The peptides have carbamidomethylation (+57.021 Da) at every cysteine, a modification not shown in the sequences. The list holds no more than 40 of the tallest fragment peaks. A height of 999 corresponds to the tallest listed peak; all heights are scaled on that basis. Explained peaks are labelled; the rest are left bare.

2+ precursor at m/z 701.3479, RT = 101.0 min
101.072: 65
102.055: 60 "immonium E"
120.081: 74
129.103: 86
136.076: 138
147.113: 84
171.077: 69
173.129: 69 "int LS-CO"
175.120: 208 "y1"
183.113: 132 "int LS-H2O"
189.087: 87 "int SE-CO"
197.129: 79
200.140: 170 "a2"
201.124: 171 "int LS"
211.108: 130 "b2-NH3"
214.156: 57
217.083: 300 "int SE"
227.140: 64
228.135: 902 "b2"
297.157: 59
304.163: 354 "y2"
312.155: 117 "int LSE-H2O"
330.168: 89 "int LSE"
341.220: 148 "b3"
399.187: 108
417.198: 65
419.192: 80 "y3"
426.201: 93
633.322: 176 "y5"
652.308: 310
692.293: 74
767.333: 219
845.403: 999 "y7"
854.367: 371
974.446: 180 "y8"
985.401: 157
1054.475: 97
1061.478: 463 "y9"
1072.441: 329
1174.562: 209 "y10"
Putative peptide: INLSEPDTIDER - 0.99
Modified residues: none
Theoretical neutral mass: 1400.6783 Da
Matched intensity: 66%
Cleavages seen: 8 of 11

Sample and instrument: Biological source: Homo sapiens. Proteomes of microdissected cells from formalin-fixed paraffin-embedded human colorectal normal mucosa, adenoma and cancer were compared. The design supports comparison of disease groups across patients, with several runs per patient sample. The sample: material: colorectal tissue, microdissected cells (FFPE); clinical group: adenoma. Spectra were acquired by HCD fragmentation.